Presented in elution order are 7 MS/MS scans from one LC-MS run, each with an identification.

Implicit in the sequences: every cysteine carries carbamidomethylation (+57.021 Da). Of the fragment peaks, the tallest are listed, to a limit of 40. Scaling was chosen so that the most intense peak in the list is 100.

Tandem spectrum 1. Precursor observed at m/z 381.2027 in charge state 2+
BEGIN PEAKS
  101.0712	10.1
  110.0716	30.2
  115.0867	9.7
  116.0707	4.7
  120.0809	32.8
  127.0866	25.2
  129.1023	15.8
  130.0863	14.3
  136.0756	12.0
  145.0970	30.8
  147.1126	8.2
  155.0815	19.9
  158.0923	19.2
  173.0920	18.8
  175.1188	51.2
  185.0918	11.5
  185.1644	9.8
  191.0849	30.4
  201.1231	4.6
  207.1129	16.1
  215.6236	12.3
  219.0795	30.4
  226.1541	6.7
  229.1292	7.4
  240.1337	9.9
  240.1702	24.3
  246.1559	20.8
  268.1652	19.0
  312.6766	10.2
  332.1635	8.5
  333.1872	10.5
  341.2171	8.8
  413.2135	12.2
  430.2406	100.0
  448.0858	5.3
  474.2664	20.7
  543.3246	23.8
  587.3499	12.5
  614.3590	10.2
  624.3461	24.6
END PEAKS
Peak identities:
430.2406	y4
175.1188	y1
219.0795	b2
191.0849	a2
543.3246	y5
246.1559	y2
155.0815	b2-64
158.0923	y1-17
268.1652	b3-64
207.1129	y4-17^2
215.6236	y4^2
413.2135	y4-17
185.0918	int PS
333.1872	y3
614.3590	y6
332.1635	b3
229.1292	y2-17
Best hit: M[+15.9949]ALPSAR, almost certain, 99%
From protein: ATP-dependent Clp protease proteolytic subunit 2 (clpP2, O34125)

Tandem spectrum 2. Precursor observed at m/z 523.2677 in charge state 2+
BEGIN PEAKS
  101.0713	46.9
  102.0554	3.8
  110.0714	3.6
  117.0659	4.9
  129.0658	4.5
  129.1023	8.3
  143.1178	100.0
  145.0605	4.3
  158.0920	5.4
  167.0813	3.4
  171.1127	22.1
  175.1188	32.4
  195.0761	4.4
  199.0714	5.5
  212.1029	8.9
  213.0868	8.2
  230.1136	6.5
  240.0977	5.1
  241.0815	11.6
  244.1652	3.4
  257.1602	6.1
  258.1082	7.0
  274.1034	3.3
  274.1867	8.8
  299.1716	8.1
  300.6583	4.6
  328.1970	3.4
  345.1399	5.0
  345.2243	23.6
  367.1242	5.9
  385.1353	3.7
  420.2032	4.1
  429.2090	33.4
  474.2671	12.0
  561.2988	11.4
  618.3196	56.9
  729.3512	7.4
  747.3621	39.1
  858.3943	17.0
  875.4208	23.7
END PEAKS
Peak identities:
143.1178	a2
618.3196	y6
101.0713	immonium Q
747.3621	y7
429.2090	y8-18^2
175.1188	y1
875.4208	y8
345.2243	y3
171.1127	b2
858.3943	y8-17
474.2671	y4
561.2988	y5
274.1867	y2
299.1716	b3
729.3512	y7-18
258.1082	int QE
230.1136	int QE-28
257.1602	y2-17
158.0920	y1-17
240.0977	int QE-18
345.1399	int GSEA
117.0659	int GS-28
300.6583	y6-18^2
145.0605	int GS
102.0554	immonium E
328.1970	y3-17
274.1034	int EGS
Best hit: GIQEGSEAVR, almost certain, 99%

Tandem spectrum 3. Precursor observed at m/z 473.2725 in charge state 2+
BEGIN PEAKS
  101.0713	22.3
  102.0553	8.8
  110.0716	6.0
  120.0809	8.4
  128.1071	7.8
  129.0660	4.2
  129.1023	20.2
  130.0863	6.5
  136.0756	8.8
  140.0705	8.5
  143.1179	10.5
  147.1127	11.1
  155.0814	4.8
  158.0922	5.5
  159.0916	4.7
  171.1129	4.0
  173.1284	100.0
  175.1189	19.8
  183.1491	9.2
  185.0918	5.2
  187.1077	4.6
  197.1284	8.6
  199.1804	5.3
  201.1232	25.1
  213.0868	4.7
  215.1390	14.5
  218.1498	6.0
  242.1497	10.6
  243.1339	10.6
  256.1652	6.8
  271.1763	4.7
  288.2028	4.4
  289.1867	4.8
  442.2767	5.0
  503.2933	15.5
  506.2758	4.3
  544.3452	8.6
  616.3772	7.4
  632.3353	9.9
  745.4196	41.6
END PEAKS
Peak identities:
173.1284	a2
745.4196	y6
201.1232	b2
101.0713	immonium Q
175.1189	y1
503.2933	y4
215.1390	int EI-28
242.1497	int IQ
243.1339	int EI
102.0553	immonium E
616.3772	y5
158.0922	y1-17
271.1763	y2-17
288.2028	y2
Best hit: TVEIQSIR, almost certain, 99%
From protein: tRNA pseudouridine synthase B (truB, Q8KIY0)

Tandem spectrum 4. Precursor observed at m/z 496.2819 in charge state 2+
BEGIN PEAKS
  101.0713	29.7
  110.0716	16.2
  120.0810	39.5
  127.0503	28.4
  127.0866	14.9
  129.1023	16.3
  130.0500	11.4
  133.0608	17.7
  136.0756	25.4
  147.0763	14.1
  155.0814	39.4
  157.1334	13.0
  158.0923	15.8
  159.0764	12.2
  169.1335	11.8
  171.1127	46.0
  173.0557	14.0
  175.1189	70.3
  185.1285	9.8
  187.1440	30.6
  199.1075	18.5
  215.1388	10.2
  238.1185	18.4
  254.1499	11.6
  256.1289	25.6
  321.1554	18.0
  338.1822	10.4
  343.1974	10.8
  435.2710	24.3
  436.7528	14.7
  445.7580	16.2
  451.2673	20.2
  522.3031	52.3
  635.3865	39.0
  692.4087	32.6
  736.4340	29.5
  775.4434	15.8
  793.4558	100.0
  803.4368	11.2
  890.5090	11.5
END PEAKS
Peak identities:
793.4558	y7
175.1189	y1
522.3031	y4
171.1127	a2
155.0814	int PG
635.3865	y5
187.1440	int TI-28
736.4340	y6
256.1289	b3
136.0756	immonium Y
451.2673	y3
199.1075	b2
238.1185	b3-18
321.1554	y2-17
445.7580	y8^2
158.0923	y1-17
775.4434	y7-18
127.0866	int PG-28
436.7528	y8-18^2
157.1334	int IA-28
159.0764	int GT
890.5090	y8
343.1974	int GTIA
338.1822	y2
215.1388	int TI
185.1285	int IA
Best hit: TPGTIALYR, almost certain, 99%
From protein: 4-hydroxy-3-methylbut-2-en-1-yl diphosphate synthase (ferredoxin) (ispG, Q31QC4)

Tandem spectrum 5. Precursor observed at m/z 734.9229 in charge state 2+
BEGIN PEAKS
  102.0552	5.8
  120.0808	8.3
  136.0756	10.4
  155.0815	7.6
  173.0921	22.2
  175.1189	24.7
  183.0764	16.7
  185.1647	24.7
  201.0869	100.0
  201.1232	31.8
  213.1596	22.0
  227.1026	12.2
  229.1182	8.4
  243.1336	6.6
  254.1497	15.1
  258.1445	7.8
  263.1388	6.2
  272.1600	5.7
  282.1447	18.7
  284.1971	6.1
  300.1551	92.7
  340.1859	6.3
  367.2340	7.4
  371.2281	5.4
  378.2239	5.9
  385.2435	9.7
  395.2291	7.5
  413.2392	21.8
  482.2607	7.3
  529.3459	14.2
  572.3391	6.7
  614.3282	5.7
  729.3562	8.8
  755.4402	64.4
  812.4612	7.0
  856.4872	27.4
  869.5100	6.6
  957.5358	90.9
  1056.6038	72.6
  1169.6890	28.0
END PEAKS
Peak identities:
201.0869	b2
300.1551	b3
957.5358	y9
1056.6038	y10
755.4402	y7
201.1232	int VT
1169.6890	y11
856.4872	y8
185.1647	int VI-28
175.1189	y1
173.0921	a2
213.1596	int VI
413.2392	b4
282.1447	b3-18
183.0764	b2-18
529.3459	y5
227.1026	int PE
385.2435	a4
395.2291	b4-18
482.2607	int PEIAA
243.1336	int EI
340.1859	int PEI
284.1971	int AVI
378.2239	y7^2
102.0552	a1
272.1600	a3
Best hit: EAVIVTTPEIAAVR, almost certain, 99%
From protein: Septum site-determining protein MinD (Synpcc7942_0896, Q31PU3)

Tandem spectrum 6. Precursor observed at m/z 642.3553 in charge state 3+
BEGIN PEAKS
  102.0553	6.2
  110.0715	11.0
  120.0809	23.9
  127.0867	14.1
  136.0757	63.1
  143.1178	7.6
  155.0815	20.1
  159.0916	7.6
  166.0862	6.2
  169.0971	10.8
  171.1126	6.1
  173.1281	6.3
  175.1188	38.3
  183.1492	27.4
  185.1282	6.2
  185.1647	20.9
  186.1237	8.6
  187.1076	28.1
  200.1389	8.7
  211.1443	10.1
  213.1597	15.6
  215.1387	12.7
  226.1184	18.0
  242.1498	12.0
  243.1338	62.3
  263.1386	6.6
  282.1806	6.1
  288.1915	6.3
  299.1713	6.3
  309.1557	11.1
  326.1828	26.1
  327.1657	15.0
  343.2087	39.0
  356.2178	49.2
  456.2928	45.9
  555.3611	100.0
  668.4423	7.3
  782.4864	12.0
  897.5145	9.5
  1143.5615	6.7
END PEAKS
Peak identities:
555.3611	y5
136.0757	immonium Y
456.2928	y4
343.2087	y3
175.1188	y1
183.1492	int PI-28
326.1828	y3-17
185.1647	int IV-28
155.0815	b2
226.1184	b3
213.1597	int IV
327.1657	b4
127.0867	a2
782.4864	y7
242.1498	int IAG
309.1557	b4-18
169.0971	int PA
211.1443	int PI
897.5145	y8
668.4423	y6
1143.5615	b12
299.1713	a4
185.1282	int IA
282.1806	int PIA
Best hit: GPATPIAGSLYDNIVLPAR, almost certain, 99%

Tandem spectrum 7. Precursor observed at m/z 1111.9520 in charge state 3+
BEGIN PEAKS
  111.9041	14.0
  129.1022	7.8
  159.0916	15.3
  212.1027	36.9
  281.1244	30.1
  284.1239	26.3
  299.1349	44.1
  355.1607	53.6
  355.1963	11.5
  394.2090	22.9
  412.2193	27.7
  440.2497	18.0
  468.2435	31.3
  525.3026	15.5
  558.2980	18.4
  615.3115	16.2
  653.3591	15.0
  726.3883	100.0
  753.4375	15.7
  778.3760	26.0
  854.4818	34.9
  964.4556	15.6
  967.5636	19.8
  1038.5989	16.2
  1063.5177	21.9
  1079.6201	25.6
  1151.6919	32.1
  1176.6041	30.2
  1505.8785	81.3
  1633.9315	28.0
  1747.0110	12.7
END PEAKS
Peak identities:
726.3883	y7
1505.8785	y15
355.1607	int PGEA
299.1349	int PNS
212.1027	int PN
854.4818	y8
1151.6919	y11
468.2435	b5
1176.6041	b10
281.1244	int PNS-18
1633.9315	y16
412.2193	int PNSI
284.1239	int PGE
1079.6201	y21^2
967.5636	y9
558.2980	y5
440.2497	a5
615.3115	int PGEALF
1038.5989	y10
753.4375	y15^2
525.3026	int PNSII
159.0916	immonium W
653.3591	int PNSIIQ
1747.0110	y17
355.1963	int PTGV
Best hit: IPGEALFYWVPNSIIQPTGVLAIKPAPATNR, highly likely, 90%
From protein: Uncharacterized protein (Synpcc7942_0575, Q31QR2)

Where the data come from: organism=Synechococcus elongatus PCC 7942 = FACHB-805. Isolated thylakoid membranes digested in-solution with trypsin (Rapigest, ammonium bicarbonate), C18 StageTip desalting; nanoLC-MS/MS on a Q Exactive in data-dependent top-10 mode; label-free quantification in Progenesis QI. Experimental condition: strain: PCC 7942; material: isolated thylakoid membranes; genotype: wild type; medium: BG11; treatment: growth light (40 µmol photons m-2 s-1); time: 14 days. The protein sample was treated with trypsin for digestion. Acquired on Q Exactive.